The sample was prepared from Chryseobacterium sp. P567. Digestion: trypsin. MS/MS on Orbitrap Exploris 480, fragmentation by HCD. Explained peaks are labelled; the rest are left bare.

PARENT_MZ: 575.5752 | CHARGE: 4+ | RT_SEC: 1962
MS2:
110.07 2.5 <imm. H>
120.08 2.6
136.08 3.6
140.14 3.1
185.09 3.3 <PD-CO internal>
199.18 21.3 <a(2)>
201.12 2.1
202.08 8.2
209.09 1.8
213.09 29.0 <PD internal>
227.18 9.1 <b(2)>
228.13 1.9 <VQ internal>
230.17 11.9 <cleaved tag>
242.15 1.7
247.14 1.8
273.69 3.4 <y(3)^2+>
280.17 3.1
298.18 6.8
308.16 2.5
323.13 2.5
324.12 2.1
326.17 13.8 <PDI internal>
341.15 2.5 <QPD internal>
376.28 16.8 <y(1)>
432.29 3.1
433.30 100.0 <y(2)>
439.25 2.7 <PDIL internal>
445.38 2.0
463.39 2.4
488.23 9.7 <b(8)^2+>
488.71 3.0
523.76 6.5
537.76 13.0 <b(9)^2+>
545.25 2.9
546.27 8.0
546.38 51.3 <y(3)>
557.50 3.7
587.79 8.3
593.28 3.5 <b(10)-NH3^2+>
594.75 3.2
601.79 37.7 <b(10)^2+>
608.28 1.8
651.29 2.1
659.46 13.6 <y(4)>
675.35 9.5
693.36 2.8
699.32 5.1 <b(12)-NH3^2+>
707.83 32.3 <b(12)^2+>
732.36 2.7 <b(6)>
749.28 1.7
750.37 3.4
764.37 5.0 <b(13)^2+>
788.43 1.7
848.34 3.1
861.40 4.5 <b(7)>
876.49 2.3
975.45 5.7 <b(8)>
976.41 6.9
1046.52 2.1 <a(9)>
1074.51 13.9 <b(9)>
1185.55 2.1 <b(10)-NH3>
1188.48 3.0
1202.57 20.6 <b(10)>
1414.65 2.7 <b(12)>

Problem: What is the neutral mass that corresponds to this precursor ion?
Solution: It comes to 2298.272 Da, via (m/z − 1.00728) × 4.

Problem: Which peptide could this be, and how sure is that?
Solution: LIAC[Carbamidomethyl]HHENVQPDILILGK[TMT6plex]
How sure: very strong, 99%